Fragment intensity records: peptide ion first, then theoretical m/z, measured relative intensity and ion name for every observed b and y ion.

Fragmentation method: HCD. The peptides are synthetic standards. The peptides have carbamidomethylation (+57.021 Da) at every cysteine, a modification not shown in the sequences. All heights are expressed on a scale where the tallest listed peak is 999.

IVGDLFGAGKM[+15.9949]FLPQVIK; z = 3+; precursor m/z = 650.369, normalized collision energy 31
m=147.113;h=104 y1
m=213.160;h=389 b2
m=260.197;h=181 y2
m=270.181;h=30 b3
m=359.265;h=87 y3
m=385.208;h=86 b4
m=487.324;h=11 y4
m=498.292;h=8 b5
m=560.333;h=7 y9^2
m=584.377;h=496 y5
m=588.844;h=31 y10^2
m=624.363;h=42 y11^2
m=626.823;h=8 b12^2
m=645.361;h=10 b6
m=652.873;h=173 y12^2
m=697.461;h=62 y6
m=726.408;h=188 y13^2
m=782.950;h=115 y14^2
m=795.921;h=8 b15^2
m=840.463;h=50 y15^2
m=844.529;h=75 y7
m=868.974;h=999 y16^2
m=918.508;h=289 y17^2
m=991.565;h=71 y8
m=1176.681;h=69 y10
m=1247.718;h=22 y11
m=1252.639;h=37 b12
m=1304.740;h=54 y12

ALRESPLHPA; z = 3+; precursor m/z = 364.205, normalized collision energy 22
m=171.118;h=25 b3^2
m=185.128;h=78 b2
m=187.108;h=588 y2
m=235.640;h=55 b4^2
m=267.655;h=771 y5^2
m=279.156;h=269 b5^2
m=311.171;h=62 y6^2
m=324.167;h=171 y3
m=327.682;h=66 b6^2
m=341.230;h=55 b3
m=437.251;h=221 y4
m=452.754;h=52 b8^2
m=453.743;h=867 y8^2
m=470.272;h=134 b4
m=501.280;h=136 b9^2
m=510.285;h=944 y9^2
m=534.303;h=999 y5
m=557.304;h=606 b5
m=621.336;h=46 y6
m=750.378;h=13 y7
m=767.441;h=113 b7

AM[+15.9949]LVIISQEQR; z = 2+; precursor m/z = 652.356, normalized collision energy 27
m=175.119;h=40 y1
m=219.080;h=437 b2
m=303.178;h=41 y2
m=332.164;h=545 b3
m=431.232;h=342 b4
m=432.220;h=49 y3
m=544.316;h=171 b5
m=560.279;h=85 y4
m=647.311;h=492 y5
m=657.400;h=50 b6
m=760.395;h=621 y6
m=873.479;h=999 y7
m=972.547;h=455 y8
m=1085.631;h=472 y9

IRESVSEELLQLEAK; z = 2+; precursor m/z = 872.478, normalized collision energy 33
m=147.113;h=484 y1
m=218.150;h=999 y2
m=270.192;h=78 b2
m=347.193;h=332 y3
m=399.235;h=47 b3
m=401.209;h=24 b7^2
m=460.277;h=418 y4
m=465.730;h=245 b8^2
m=486.267;h=35 b4
m=522.272;h=372 b9^2
m=578.814;h=204 b10^2
m=585.336;h=109 b5
m=588.335;h=194 y5
m=642.843;h=213 b11^2
m=672.367;h=63 b6
m=673.364;h=14 y12^2
m=699.385;h=113 b12^2
m=701.419;h=135 y6
m=763.907;h=36 b13^2
m=799.425;h=20 b14^2
m=801.410;h=171 b7
m=814.503;h=70 y7
m=815.936;h=26 y14^2
m=930.453;h=599 b8
m=943.546;h=45 y8
m=1043.537;h=668 b9
m=1072.589;h=16 y9
m=1156.621;h=585 b10
m=1159.620;h=75 y10
m=1258.689;h=19 y11
m=1284.679;h=546 b11
m=1345.721;h=24 y12
m=1397.763;h=178 b12
m=1474.764;h=36 y13
m=1526.806;h=418 b13
m=1597.843;h=120 b14

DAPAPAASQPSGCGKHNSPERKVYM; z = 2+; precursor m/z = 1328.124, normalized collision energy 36
m=187.071;h=118 b2
m=284.124;h=999 b3
m=355.161;h=442 b4
m=452.214;h=97 b5
m=523.251;h=107 b6
m=540.285;h=73 y4
m=594.288;h=116 b7
m=681.320;h=43 b8
m=696.386;h=357 y5
m=809.379;h=71 b9
m=825.429;h=41 y6
m=875.412;h=42 y15^2
m=922.482;h=409 y7
m=923.938;h=404 y16^2
m=987.967;h=39 y17^2
m=993.464;h=44 b11
m=1009.514;h=321 y8
m=1031.483;h=72 y18^2
m=1067.002;h=72 y19^2
m=1123.556;h=296 y9
m=1151.047;h=282 y21^2
m=1235.092;h=44 y23^2
m=1260.615;h=273 y10
m=1267.537;h=50 b14
m=1270.610;h=50 y24^2

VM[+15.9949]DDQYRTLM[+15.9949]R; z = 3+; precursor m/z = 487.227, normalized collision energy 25
m=175.119;h=15 y1
m=247.111;h=77 b2
m=322.154;h=5 y2
m=346.697;h=10 y5^2
m=362.138;h=17 b3
m=428.229;h=18 y6^2
m=435.238;h=3 y3
m=462.698;h=5 b7^2
m=477.165;h=14 b4
m=492.258;h=109 y7^2
m=513.221;h=3 b8^2
m=536.286;h=11 y4
m=549.772;h=113 y8^2
m=569.763;h=1 b9^2
m=605.224;h=3 b5
m=607.285;h=999 y9^2
m=643.281;h=2 b10^2
m=680.803;h=843 y10^2
m=768.287;h=1 b6

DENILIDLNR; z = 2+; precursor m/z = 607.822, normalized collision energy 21
m=175.119;h=16 y1
m=245.077;h=162 b2
m=289.162;h=54 y2
m=359.120;h=494 b3
m=402.246;h=69 y3
m=472.204;h=493 b4
m=485.788;h=77 y8^2
m=517.273;h=412 y4
m=585.288;h=250 b5
m=630.357;h=591 y5
m=698.372;h=77 b6
m=743.441;h=999 y6
m=813.399;h=14 b7
m=856.525;h=147 y7
m=970.568;h=106 y8

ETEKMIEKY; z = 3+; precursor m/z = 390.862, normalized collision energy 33
m=182.081;h=757 y1
m=231.098;h=66 b2
m=310.141;h=50 b5^2
m=310.176;h=999 y2
m=406.223;h=108 y6^2
m=439.219;h=513 y3
m=470.744;h=38 y7^2
m=552.303;h=301 y4
m=683.343;h=215 y5
m=811.438;h=51 y6